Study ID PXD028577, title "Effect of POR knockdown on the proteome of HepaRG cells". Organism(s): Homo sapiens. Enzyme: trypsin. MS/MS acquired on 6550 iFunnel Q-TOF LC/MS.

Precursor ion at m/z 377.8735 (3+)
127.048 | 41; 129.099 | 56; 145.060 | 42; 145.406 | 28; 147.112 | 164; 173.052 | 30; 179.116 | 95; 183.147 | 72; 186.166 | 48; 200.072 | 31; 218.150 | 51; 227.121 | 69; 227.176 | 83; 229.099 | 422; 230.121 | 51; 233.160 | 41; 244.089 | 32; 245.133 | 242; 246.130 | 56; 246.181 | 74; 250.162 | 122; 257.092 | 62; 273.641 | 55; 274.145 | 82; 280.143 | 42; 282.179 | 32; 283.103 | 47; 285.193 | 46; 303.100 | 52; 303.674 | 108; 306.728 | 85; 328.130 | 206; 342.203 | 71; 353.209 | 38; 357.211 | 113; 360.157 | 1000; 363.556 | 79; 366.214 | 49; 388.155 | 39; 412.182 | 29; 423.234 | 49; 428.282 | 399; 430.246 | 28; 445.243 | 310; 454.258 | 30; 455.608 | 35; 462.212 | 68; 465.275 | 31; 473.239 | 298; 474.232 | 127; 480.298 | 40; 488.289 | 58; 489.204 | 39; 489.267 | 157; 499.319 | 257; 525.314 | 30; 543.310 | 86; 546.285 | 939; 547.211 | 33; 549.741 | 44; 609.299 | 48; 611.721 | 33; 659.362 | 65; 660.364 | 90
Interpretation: IMDLLGDQVK (confidence 99%)
Modifications: none
Theoretical neutral mass: 1130.6005 Da
Intensity explained: 49%
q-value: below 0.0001
Marked peaks:
127.048 | 41 <n/a>; 129.099 | 56 <n/a>; 145.060 | 42 <n/a>; 145.406 | 28 <n/a>; 147.112 | 164 <y1>; 173.052 | 30 <n/a>; 179.116 | 95 <n/a>; 183.147 | 72 <n/a>; 186.166 | 48 <n/a>; 200.072 | 31 <n/a>; 218.150 | 51 <n/a>; 227.121 | 69 <b2-H2O>; 227.176 | 83 <int(LL)>; 229.099 | 422 <n/a>; 230.121 | 51 <n/a>; 233.160 | 41 <n/a>; 244.089 | 32 <n/a>; 245.133 | 242 <b2>; 246.130 | 56 <n/a>; 246.181 | 74 <y2>; 250.162 | 122 <n/a>; 257.092 | 62 <n/a>; 273.641 | 55 <n/a>; 274.145 | 82 <n/a>; 280.143 | 42 <n/a>; 282.179 | 32 <n/a>; 283.103 | 47 <n/a>; 285.193 | 46 <n/a>; 303.100 | 52 <n/a>; 303.674 | 108 <n/a>; 306.728 | 85 <n/a>; 328.130 | 206 <n/a>; 342.203 | 71 <int(DLL)>; 353.209 | 38 <n/a>; 357.211 | 113 <y3-NH3>; 360.157 | 1000 <b3>; 363.556 | 79 <n/a>; 366.214 | 49 <n/a>; 388.155 | 39 <n/a>; 412.182 | 29 <n/a>; 423.234 | 49 <n/a>; 428.282 | 399 <n/a>; 430.246 | 28 <n/a>; 445.243 | 310 <a4>; 454.258 | 30 <n/a>; 455.608 | 35 <n/a>; 462.212 | 68 <n/a>; 465.275 | 31 <n/a>; 473.239 | 298 <b4>; 474.232 | 127 <n/a>; 480.298 | 40 <n/a>; 488.289 | 58 <n/a>; 489.204 | 39 <n/a>; 489.267 | 157 <y4>; 499.319 | 257 <n/a>; 525.314 | 30 <n/a>; 543.310 | 86 <n/a>; 546.285 | 939 <y5>; 547.211 | 33 <n/a>; 549.741 | 44 <n/a>; 609.299 | 48 <n/a>; 611.721 | 33 <n/a>; 659.362 | 65 <y6>; 660.364 | 90 <n/a>